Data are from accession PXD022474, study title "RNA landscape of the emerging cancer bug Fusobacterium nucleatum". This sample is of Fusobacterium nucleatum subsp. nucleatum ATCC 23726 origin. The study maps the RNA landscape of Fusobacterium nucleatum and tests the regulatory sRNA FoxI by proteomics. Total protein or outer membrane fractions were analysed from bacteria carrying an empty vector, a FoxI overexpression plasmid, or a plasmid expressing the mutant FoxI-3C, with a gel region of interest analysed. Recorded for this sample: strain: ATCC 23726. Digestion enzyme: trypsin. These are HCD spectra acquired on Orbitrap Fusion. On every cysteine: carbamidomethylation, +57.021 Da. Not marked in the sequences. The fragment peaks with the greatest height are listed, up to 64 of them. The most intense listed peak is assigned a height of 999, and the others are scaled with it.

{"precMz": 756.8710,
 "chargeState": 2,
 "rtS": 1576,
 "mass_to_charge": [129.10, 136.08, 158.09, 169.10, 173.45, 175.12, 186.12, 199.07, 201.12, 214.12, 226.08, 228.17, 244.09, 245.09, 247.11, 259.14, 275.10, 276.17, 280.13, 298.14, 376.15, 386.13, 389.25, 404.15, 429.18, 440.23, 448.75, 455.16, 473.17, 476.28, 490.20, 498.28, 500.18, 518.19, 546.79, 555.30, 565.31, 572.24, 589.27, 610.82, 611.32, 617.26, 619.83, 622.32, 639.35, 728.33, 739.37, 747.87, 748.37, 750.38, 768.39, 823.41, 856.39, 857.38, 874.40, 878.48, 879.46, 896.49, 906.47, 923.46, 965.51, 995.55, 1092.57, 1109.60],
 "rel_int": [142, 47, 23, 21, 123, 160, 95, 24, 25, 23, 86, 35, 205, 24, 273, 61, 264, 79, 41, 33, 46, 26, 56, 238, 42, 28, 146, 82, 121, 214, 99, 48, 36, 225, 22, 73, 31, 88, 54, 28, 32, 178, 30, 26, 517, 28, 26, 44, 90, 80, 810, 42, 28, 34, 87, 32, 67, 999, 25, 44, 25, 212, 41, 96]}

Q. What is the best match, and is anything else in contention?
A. [Gln->pyro-Glu]-QYENVKEYSLTR (confidence 0.99)

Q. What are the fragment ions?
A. 136.08 (immonium Y) | 158.09 (y1-NH3) | 175.12 (y1) | 186.12 (internal-NV-CO) | 201.12 (internal-SL) | 214.12 (internal-NV) | 226.08 (internal-EN-H2O) | 228.17 (internal-VK) | 244.09 (internal-EN) | 247.11 (a2) | 259.14 (y2-NH3) | 275.10 (b2) | 276.17 (y2) | 376.15 (a3) | 386.13 (b3-H2O) | 389.25 (y3) | 404.15 (b3) | 440.23 (y7-NH3^2+) | 448.75 (y7^2+) | 476.28 (y4) | 490.20 (a4) | 498.28 (y8^2+) | 500.18 (b4-H2O) | 518.19 (b4) | 546.79 (y9-NH3^2+) | 555.30 (y9^2+) | 589.27 (a5) | 610.82 (y10-H2O^2+) | 611.32 (y10-H2O^2+ 13C) | 617.26 (b5) | 619.83 (y10^2+) | 622.32 (y5-NH3) | 639.35 (y5) | 728.33 (b6-NH3) | 747.87 (precursor-H2O^2+) | 748.37 (precursor-NH3^2+) | 750.38 (y6-H2O) | 768.39 (y6) | 856.39 (b7-H2O) | 874.40 (b7) | 878.48 (y7-H2O) | 879.46 (y7-NH3) | 896.49 (y7) | 995.55 (y8) | 1092.57 (y9-NH3) | 1109.60 (y9)

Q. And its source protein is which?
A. Bacterial extracellular solute-binding protein, family 7 (HMPREF0397_0438, D5RB53), residues 232 to 243.

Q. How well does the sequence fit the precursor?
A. Error in ppm: +1.2 (calculated m/z 756.8701).

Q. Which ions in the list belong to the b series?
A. b2, b3, b4, b5 and b7.